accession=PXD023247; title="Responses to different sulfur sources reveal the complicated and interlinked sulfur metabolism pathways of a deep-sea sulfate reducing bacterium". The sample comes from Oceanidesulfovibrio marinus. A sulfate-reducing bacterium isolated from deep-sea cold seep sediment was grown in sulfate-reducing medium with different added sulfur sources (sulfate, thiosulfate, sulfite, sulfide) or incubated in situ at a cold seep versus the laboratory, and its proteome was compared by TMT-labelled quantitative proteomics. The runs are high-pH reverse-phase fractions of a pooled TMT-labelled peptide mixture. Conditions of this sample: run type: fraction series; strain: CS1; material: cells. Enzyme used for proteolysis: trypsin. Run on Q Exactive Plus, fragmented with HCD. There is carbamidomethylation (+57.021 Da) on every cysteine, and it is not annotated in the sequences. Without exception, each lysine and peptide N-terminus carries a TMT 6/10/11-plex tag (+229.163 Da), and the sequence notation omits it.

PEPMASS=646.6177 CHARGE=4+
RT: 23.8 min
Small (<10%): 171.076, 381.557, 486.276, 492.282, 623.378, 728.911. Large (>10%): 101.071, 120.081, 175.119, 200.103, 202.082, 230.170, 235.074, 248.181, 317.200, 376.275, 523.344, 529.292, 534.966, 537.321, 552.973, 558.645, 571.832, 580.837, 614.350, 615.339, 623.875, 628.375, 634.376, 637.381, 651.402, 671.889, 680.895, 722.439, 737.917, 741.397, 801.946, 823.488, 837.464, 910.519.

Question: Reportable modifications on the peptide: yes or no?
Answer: Nope.

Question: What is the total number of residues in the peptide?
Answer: 17 residues.

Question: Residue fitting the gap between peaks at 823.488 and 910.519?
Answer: The gap comes to 87.031. The residue that fits is serine (S), residue mass 87.032.

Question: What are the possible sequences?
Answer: KTEQQSLSNQASTAQFK
Conf.: 99%

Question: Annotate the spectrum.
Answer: 101.071: immonium Q; 120.081: immonium F; 200.103: int QA; 202.082: int SN; 230.170: intact tag; 376.275: y1; 523.344: y2; 537.321: b5^2; 571.832: b6-H2O^2; 580.837: b6^2; 628.375: b7-H2O^2; 634.376: y3-NH3; 637.381: b7^2; 651.402: y3; 671.889: b8-H2O^2; 680.895: b8^2; 722.439: y4; 728.911: b9-H2O^2; 737.917: b9^2; 801.946: b10^2; 823.488: y5; 837.464: b11^2; 910.519: y6

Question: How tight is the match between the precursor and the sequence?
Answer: Computed m/z 646.6141, giving +5.6 ppm error.

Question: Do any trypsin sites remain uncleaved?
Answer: 1, C-terminal to K1.

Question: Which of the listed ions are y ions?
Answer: y1, y2, y3, y4, y5 and y6.

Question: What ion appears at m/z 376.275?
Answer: mz=376.275; ion=y1; description=the last residue (K), charge 1+